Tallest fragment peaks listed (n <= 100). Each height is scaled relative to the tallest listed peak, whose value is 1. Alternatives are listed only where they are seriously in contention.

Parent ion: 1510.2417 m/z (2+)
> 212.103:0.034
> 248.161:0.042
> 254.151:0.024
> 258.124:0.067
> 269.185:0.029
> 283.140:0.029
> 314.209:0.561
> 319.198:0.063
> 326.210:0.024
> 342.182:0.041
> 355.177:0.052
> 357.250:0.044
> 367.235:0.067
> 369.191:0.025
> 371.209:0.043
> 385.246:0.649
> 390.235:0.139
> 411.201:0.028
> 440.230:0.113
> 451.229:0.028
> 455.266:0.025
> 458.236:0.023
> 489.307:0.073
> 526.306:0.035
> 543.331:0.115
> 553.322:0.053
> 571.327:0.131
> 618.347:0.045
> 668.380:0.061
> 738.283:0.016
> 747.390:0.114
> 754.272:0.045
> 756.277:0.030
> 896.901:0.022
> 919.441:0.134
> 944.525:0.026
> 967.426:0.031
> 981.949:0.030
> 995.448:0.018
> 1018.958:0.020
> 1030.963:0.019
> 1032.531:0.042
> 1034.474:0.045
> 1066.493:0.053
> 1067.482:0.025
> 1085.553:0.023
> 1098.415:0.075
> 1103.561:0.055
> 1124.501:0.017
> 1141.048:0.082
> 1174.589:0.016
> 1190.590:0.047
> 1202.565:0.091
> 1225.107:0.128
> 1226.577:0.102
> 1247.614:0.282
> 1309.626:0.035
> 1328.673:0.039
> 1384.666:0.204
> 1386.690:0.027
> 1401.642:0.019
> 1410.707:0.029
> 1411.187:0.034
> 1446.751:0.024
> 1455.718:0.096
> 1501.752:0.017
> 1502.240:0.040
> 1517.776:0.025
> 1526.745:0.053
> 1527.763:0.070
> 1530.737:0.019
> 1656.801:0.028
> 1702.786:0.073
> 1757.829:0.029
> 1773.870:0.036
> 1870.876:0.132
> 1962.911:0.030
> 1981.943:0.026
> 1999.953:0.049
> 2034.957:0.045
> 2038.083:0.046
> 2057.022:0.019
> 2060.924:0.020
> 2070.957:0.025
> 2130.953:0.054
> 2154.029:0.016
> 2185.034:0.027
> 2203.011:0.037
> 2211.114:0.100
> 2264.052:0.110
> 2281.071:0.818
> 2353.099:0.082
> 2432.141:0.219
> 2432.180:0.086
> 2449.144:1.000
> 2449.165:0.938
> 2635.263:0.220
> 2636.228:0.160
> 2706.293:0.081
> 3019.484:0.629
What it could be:
- SIIAWPAPNAQNTEAAHGSALGDEEVAATK - 99%
Elemental formula: C130H203N37O46
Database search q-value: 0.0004
Measured neutral mass: 3018.469 Da
Order taken from the database: S1-I3, P8-Q11, N12-E14, G22-D23, T29-K30
Peak identities: 248.161 y2; 319.198 y3; 390.235 y4; 489.307 y5; 618.347 y6; 747.390 y7; 919.441 y9; 1032.531 y10; 1103.561 y11; 1190.590 y12; 1247.614 y13; 1384.666 y14; 1455.718 y15; 1526.745 y16; 1870.876 y19; 2281.071 y23; 1141.048 y23^2; 2449.165 y25; 2635.263 y26; 2706.293 y27; 314.209 b3; 385.246 b4; 571.327 b5; 668.380 b6; 1386.690 b28^2; 1085.553 y11-18; 1981.943 y20-17; 2264.052 y23-17; 2432.141 y25-17; 1309.626 y26-17^2; 367.235 b4-18; 553.322 b5-18; 357.250 a4; 543.331 a5; 1501.752 p-17^2; 3019.484 p; 212.103 PN internal; 258.124 AW internal; 283.140 APN internal; 355.177 AWP internal; 371.209 IAW internal; 411.201 PNAQ internal; 451.229 PAPNA internal

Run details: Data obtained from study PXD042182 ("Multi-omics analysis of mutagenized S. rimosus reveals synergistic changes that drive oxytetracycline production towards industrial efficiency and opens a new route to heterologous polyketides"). Organism(s): Streptomyces rimosus subsp. rimosus. Recorded for this sample: material: cells. The digestion used trypsin. The instrument used was Q Exactive HF. Where isotope peaks gave a fragment's charge, it was converted to its singly charged m/z.